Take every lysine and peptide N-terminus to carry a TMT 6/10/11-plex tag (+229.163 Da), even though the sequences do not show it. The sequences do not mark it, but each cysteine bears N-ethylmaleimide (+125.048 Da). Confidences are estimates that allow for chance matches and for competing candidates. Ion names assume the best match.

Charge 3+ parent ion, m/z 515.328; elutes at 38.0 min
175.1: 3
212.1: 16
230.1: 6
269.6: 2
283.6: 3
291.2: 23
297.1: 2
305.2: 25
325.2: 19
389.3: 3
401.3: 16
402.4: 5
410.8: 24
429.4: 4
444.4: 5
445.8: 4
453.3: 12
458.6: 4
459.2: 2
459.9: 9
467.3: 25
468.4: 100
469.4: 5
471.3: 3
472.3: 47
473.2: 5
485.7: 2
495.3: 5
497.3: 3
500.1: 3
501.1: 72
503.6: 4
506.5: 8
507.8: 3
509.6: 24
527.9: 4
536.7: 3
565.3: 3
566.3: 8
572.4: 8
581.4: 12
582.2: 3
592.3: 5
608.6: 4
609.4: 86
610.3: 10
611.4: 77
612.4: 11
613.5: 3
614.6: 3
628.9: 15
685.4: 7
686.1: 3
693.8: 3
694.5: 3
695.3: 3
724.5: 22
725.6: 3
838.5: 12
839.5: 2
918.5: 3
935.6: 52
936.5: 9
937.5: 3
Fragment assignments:
175.1	y(1)
609.4	y(5)
305.2	y(5)^2
410.8	y(7)^2
724.5	b(2)
935.6	b(4)
468.4	b(4)^2
581.4	b(6)^2
509.6	precursor-18^3
610.3	y(5)+i
725.6	b(2)+i
936.5	b(4)+i
Peptide call: HKPNLIAHR (0.70); something unlisted (0.30)

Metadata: Organism: Mus musculus. Protease used: trypsin. Instrument used: LTQ Orbitrap Velos. Fragmentation used: CID. Fragment tolerance: 0.5 m/z.